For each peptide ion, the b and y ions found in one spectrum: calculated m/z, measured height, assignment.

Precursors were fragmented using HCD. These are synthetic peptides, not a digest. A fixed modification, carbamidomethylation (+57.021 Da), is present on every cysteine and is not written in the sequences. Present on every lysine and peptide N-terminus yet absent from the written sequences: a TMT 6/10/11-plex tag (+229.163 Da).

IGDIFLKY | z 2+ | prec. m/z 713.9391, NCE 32
MZ=343.254|INT=30 (b1)
MZ=400.276|INT=8 (b2)
MZ=514.305|INT=6 (y6^2)
MZ=515.303|INT=100 (b3)
MZ=539.339|INT=27 (y2)
MZ=623.402|INT=64 (b7^2)
MZ=628.387|INT=22 (b4)
MZ=652.423|INT=20 (y3)
MZ=775.455|INT=23 (b5)
MZ=799.492|INT=30 (y4)
MZ=888.539|INT=20 (b6)
MZ=912.576|INT=77 (y5)
MZ=1027.603|INT=7 (y6)
MZ=1084.624|INT=49 (y7)

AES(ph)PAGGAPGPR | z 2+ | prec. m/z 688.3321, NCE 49
MZ=175.119|INT=34 (y1)
MZ=272.172|INT=19 (y2)
MZ=301.207|INT=100 (b1)
MZ=329.193|INT=8 (y3)
MZ=426.246|INT=74 (y4)
MZ=430.250|INT=72 (b2)
MZ=497.283|INT=10 (y5)
MZ=554.305|INT=9 (y6)
MZ=597.248|INT=3 (b3)
MZ=611.326|INT=22 (y7)
MZ=682.363|INT=10 (y8)
MZ=779.416|INT=49 (y9)

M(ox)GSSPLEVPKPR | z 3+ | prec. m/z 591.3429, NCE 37
MZ=175.119|INT=9 (y1)
MZ=272.172|INT=14 (y2)
MZ=363.745|INT=33 (y4^2)
MZ=377.206|INT=4 (b1)
MZ=413.279|INT=100 (y5^2)
MZ=434.227|INT=1 (b2)
MZ=477.800|INT=3 (y6^2)
MZ=521.259|INT=2 (b3)
MZ=534.342|INT=1 (y7^2)
MZ=582.869|INT=23 (y8^2)
MZ=608.291|INT=20 (b4)
MZ=626.385|INT=20 (y9^2)
MZ=629.430|INT=2 (y3)
MZ=669.901|INT=10 (y10^2)
MZ=698.411|INT=49 (y11^2)
MZ=726.482|INT=54 (y4)
MZ=750.928|INT=2 (b10^2)
MZ=799.455|INT=2 (b11^2)
MZ=818.428|INT=7 (b6)
MZ=825.551|INT=13 (y5)
MZ=947.471|INT=12 (b7)
MZ=954.593|INT=11 (y6)
MZ=1046.539|INT=2 (b8)
MZ=1067.677|INT=3 (y7)
MZ=1164.730|INT=9 (y8)
MZ=1251.762|INT=2 (y9)
MZ=1395.816|INT=4 (y11)

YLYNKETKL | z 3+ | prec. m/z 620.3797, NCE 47
MZ=393.234|INT=100 (b1)
MZ=489.360|INT=18 (y2)
MZ=506.318|INT=48 (b2)
MZ=538.858|INT=4 (y5^2)
MZ=570.845|INT=3 (b5^2)
MZ=590.407|INT=21 (y3)
MZ=595.879|INT=5 (y6^2)
MZ=635.366|INT=6 (b6^2)
MZ=669.381|INT=18 (b3)
MZ=677.411|INT=5 (y7^2)
MZ=719.450|INT=14 (y4)
MZ=733.953|INT=3 (y8^2)
MZ=783.424|INT=12 (b4)

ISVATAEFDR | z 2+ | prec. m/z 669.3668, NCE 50
MZ=175.119|INT=100 (y1)
MZ=290.146|INT=7 (y2)
MZ=343.254|INT=28 (b1)
MZ=430.286|INT=34 (b2)
MZ=437.214|INT=10 (y3)
MZ=529.355|INT=20 (b3)
MZ=566.257|INT=1 (y4)
MZ=600.392|INT=17 (b4)
MZ=637.294|INT=2 (y5)
MZ=701.440|INT=8 (b5)
MZ=738.342|INT=1 (y6)
MZ=772.477|INT=2 (b6)
MZ=809.379|INT=1 (y7)
MZ=995.479|INT=1 (y9)

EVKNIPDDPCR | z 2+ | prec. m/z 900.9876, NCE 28
MZ=175.119|INT=11 (y1)
MZ=335.150|INT=1 (y2)
MZ=359.213|INT=5 (b1)
MZ=432.202|INT=100 (y3)
MZ=458.281|INT=2 (b2)
MZ=521.837|INT=2 (b5^2)
MZ=547.229|INT=11 (y4)
MZ=627.877|INT=2 (b7^2)
MZ=685.390|INT=6 (b8^2)
MZ=721.885|INT=2 (y10^2)
MZ=759.309|INT=4 (y6)
MZ=815.539|INT=5 (b3)
MZ=929.582|INT=14 (b4)
MZ=986.436|INT=1 (y8)
MZ=1042.666|INT=11 (b5)
MZ=1254.746|INT=11 (b7)
MZ=1343.694|INT=1 (y9)
MZ=1369.773|INT=31 (b8)
MZ=1442.762|INT=1 (y10)
MZ=1626.856|INT=1 (b10)

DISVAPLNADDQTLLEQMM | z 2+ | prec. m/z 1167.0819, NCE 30
MZ=150.058|INT=12 (y1)
MZ=281.099|INT=11 (y2)
MZ=345.197|INT=6 (b1)
MZ=409.157|INT=8 (y3)
MZ=458.281|INT=10 (b2)
MZ=538.200|INT=3 (y4)
MZ=545.313|INT=13 (b3)
MZ=644.382|INT=43 (b4)
MZ=651.284|INT=3 (y5)
MZ=715.419|INT=100 (b5)
MZ=812.472|INT=2 (b6)
MZ=925.556|INT=12 (b7)
MZ=1039.599|INT=9 (b8)
MZ=1110.636|INT=7 (b9)
MZ=1225.663|INT=6 (b10)
MZ=1340.690|INT=7 (b11)
MZ=1468.748|INT=5 (b12)
MZ=1569.796|INT=4 (b13)
MZ=1618.745|INT=2 (y14)
MZ=1682.880|INT=5 (b14)
MZ=1795.964|INT=3 (b15)
MZ=1925.006|INT=2 (b16)

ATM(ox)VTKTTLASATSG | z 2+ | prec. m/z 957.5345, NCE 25
MZ=264.119|INT=3 (y3)
MZ=301.207|INT=8 (b1)
MZ=402.255|INT=3 (b2)
MZ=422.188|INT=4 (y5)
MZ=493.225|INT=3 (y6)
MZ=549.290|INT=4 (b3)
MZ=604.360|INT=5 (b7^2)
MZ=648.359|INT=6 (b4)
MZ=654.883|INT=12 (b8^2)
MZ=711.426|INT=40 (b9^2)
MZ=746.944|INT=62 (b10^2)
MZ=749.406|INT=3 (b5)
MZ=790.460|INT=44 (b11^2)
MZ=825.979|INT=66 (b12^2)
MZ=876.503|INT=100 (b13^2)
MZ=920.018|INT=51 (b14^2)
MZ=1106.664|INT=3 (b6)
MZ=1165.663|INT=3 (y10)
MZ=1266.710|INT=6 (y11)
MZ=1421.844|INT=3 (b9)
MZ=1613.862|INT=3 (y14)

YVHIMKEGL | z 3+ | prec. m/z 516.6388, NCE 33
MZ=132.102|INT=12 (y1)
MZ=315.184|INT=100 (b3^2)
MZ=371.726|INT=37 (b4^2)
MZ=393.234|INT=10 (b1)
MZ=437.246|INT=11 (b5^2)
MZ=460.278|INT=12 (y6^2)
MZ=492.302|INT=71 (b2)
MZ=528.807|INT=6 (y7^2)
MZ=615.875|INT=10 (b6^2)
MZ=629.361|INT=82 (b3)
MZ=675.424|INT=41 (y4)
MZ=742.445|INT=5 (b4)
MZ=806.464|INT=82 (y5)
MZ=919.548|INT=19 (y6)

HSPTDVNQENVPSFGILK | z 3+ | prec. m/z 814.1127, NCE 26
MZ=376.276|INT=14 (y1)
MZ=454.261|INT=5 (b2)
MZ=489.360|INT=27 (y2)
MZ=495.813|INT=59 (y7^2)
MZ=554.783|INT=18 (b8^2)
MZ=619.304|INT=32 (b9^2)
MZ=659.465|INT=23 (y4)
MZ=676.326|INT=82 (b10^2)
MZ=725.860|INT=82 (b11^2)
MZ=767.389|INT=9 (b5)
MZ=806.534|INT=5 (y5)
MZ=866.457|INT=9 (b6)
MZ=893.566|INT=9 (y6)
MZ=980.500|INT=5 (b7)
MZ=990.619|INT=100 (y7)
MZ=1351.644|INT=5 (b10)
MZ=1450.712|INT=9 (b11)

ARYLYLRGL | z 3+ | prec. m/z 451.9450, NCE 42
MZ=132.102|INT=33 (y1)
MZ=189.123|INT=24 (y2)
MZ=229.158|INT=64 (b2^2)
MZ=229.658|INT=24 (y4^2)
MZ=301.207|INT=39 (b1)
MZ=310.690|INT=9 (b3^2)
MZ=311.190|INT=6 (y5^2)
MZ=345.224|INT=42 (y3)
MZ=367.232|INT=35 (b4^2)
MZ=367.732|INT=27 (y6^2)
MZ=448.763|INT=45 (b5^2)
MZ=449.263|INT=55 (y7^2)
MZ=458.309|INT=50 (y4)
MZ=505.305|INT=18 (b6^2)
MZ=621.372|INT=100 (y5)
MZ=733.456|INT=8 (b4)
MZ=734.456|INT=38 (y6)
MZ=896.519|INT=11 (b5)
MZ=897.519|INT=23 (y7)

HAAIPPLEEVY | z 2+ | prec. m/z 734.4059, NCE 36
MZ=182.081|INT=4 (y1)
MZ=281.150|INT=3 (y2)
MZ=360.224|INT=12 (b5^2)
MZ=367.229|INT=6 (b1)
MZ=408.750|INT=2 (b6^2)
MZ=438.266|INT=12 (b2)
MZ=465.292|INT=1 (b7^2)
MZ=509.303|INT=56 (b3)
MZ=529.813|INT=1 (b8^2)
MZ=622.387|INT=100 (b4)
MZ=719.440|INT=1 (b5)
MZ=846.424|INT=7 (y7)
MZ=929.577|INT=2 (b7)
MZ=1058.620|INT=2 (b8)
MZ=1187.662|INT=2 (b9)

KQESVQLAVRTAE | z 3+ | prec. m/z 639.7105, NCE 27
MZ=148.060|INT=21 (y1)
MZ=219.098|INT=8 (y2)
MZ=294.218|INT=20 (b1^2)
MZ=320.145|INT=5 (y3)
MZ=358.247|INT=17 (b2^2)
MZ=422.768|INT=80 (b3^2)
MZ=466.284|INT=45 (b4^2)
MZ=476.246|INT=14 (y4)
MZ=515.818|INT=51 (b5^2)
MZ=575.315|INT=13 (y5)
MZ=579.848|INT=100 (b6^2)
MZ=636.390|INT=81 (b7^2)
MZ=646.352|INT=43 (y6)
MZ=671.908|INT=69 (b8^2)
MZ=721.443|INT=30 (b9^2)
MZ=759.436|INT=33 (y7)
MZ=887.495|INT=24 (y8)
MZ=986.563|INT=8 (y9)
MZ=1073.595|INT=19 (y10)

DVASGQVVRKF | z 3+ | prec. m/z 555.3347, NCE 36
MZ=166.086|INT=4 (y1)
MZ=345.197|INT=39 (b1)
MZ=439.295|INT=4 (y5^2)
MZ=444.266|INT=26 (b2)
MZ=515.303|INT=41 (b3)
MZ=523.344|INT=44 (y2)
MZ=531.835|INT=5 (y7^2)
MZ=571.330|INT=18 (b9^2)
MZ=575.351|INT=14 (y8^2)
MZ=602.335|INT=38 (b4)
MZ=610.869|INT=36 (y9^2)
MZ=659.356|INT=34 (b5)
MZ=660.404|INT=100 (y10^2)
MZ=679.445|INT=4 (y3)
MZ=778.514|INT=4 (y4)
MZ=787.415|INT=90 (b6)
MZ=877.582|INT=3 (y5)
MZ=886.483|INT=31 (b7)
MZ=985.552|INT=9 (b8)
MZ=1062.662|INT=7 (y7)
MZ=1149.694|INT=11 (y8)
MZ=1220.731|INT=7 (y9)